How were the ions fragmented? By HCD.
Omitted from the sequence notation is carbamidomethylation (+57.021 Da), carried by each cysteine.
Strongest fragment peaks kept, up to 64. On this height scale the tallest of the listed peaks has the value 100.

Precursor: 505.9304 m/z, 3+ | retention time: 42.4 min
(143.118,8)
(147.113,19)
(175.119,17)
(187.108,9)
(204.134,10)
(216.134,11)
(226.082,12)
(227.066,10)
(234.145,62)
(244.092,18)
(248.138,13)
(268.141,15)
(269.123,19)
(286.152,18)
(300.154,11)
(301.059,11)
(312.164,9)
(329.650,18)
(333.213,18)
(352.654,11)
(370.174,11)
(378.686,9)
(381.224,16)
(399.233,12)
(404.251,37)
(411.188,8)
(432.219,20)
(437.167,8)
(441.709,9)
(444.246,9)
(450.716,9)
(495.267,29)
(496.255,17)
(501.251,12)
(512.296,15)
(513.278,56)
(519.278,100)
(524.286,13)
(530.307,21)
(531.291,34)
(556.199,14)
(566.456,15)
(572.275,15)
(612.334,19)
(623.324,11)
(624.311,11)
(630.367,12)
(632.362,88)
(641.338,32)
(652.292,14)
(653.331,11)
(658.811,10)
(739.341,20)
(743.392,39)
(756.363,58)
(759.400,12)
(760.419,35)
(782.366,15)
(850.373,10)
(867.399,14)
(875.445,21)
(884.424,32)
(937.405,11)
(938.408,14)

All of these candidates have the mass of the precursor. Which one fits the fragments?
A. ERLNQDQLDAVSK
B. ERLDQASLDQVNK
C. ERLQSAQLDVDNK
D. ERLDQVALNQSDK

A (ERLNQDQLDAVSK). Tally of matched b and y ions: 15 for A, 3 for B, 3 for C and 3 for D.

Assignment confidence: 0.99
Explained peaks: 147.113 y1, 187.108 internal VS, 216.134 y2-18, 234.145 y2, 244.092 internal QD, 248.138 b4-18(2+), 268.141 b2-18, 269.123 b2-17, 286.152 b2, 300.154 internal LDA, 312.164 b5-18(2+), 333.213 y3, 370.174 b6-17(2+), 378.686 b6(2+), 381.224 b3-18, 399.233 b3, 404.251 y4, 495.267 b4-18, 496.255 b4-17, 512.296 internal RLNQ, 513.278 b4, 519.278 y5, 623.324 b5-18, 624.311 b5-17, 632.362 y6, 641.338 b5, 739.341 b6-17, 743.392 y7-17, 756.363 b6, 760.419 y7, 867.399 b7-17, 875.445 y8, 884.424 b7